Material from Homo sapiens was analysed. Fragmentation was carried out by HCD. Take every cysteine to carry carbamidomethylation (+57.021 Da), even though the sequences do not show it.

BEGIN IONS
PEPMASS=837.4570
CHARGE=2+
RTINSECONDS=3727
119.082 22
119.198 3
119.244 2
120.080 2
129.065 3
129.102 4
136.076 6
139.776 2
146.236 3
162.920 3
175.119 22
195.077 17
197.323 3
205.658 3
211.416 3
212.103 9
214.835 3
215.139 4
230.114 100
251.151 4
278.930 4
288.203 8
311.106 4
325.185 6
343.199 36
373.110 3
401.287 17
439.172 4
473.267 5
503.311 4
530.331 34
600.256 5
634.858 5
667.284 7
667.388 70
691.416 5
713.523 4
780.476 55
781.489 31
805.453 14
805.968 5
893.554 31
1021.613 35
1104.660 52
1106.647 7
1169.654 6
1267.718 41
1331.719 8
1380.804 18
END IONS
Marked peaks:
- 175.119: y1
- 288.203: y2
- 401.287: y3
- 530.331: y4
- 667.388: y5
- 780.476: y6
- 893.554: y7
- 1021.613: y8
- 1331.719: y10
- 230.114: b2
- 343.199: b3
- 1104.660: y9-CH4SO
- 1267.718: y10-CH4SO
- 1380.804: y11-CH4SO
- 212.103: b2-H2O
- 325.185: b3-H2O
- 805.453: precursor-CH4SO++
- 251.151: int. LH
- 311.106: int. YM[Oxidation]
- 136.076: Y immonium
Best candidate: TQLYM[Oxidation]QLLHEIIR (99%)
Formula: C75H124N20O21S
Theoretical neutral mass: 1672.8971 Da
Precursor mass error: +1.4 ppm
Backbone bonds with an ion: 10 of 12
Measured neutral mass: 1672.899 Da
Order not fixed by the main ion series: T1-Q2, Y4-M5